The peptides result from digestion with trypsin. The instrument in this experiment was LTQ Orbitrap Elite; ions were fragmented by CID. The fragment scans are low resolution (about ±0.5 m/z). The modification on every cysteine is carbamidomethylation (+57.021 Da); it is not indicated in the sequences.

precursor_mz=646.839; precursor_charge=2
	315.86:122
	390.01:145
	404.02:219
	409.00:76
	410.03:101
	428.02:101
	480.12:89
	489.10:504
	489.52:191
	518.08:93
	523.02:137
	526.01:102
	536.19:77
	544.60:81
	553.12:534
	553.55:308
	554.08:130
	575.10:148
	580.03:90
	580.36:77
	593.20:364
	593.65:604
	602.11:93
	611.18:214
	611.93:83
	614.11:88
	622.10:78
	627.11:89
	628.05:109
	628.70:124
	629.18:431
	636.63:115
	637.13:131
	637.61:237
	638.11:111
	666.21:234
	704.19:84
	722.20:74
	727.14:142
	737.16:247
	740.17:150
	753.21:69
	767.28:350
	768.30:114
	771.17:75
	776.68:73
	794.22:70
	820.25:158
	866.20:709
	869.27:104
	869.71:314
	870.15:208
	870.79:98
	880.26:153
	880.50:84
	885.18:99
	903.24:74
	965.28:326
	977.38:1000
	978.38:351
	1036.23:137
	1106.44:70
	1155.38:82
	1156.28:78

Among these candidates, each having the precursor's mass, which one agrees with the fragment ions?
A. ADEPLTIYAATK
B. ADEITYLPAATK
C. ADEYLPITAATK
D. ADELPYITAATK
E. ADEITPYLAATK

Answer: A
Matched b and y ions by option: 15 for A, 8 for B, 8 for C, 10 for D and 10 for E.

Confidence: 95%
Competing matches: ADEPLTLYAATK [5%]
Interpreted peaks (top candidate): 390.01 is y4 | 553.12 is y5 | 666.21 is y6 | 767.28 is y7 | 880.26 is y8 | 977.38 is y9 | 489.10 is y9^2+ | 1106.44 is y10 | 553.55 is y10^2+ | 611.18 is y11^2+ | 315.86 is b3 | 526.01 is b5 | 627.11 is b6 | 740.17 is b7 | 903.24 is b8 | 536.19 is y5-17 | 722.20 is b7-18 | 885.18 is b8-18 | 637.61 is precursor-18^2+ | 768.30 is y7 M+1 | 978.38 is y9 M+1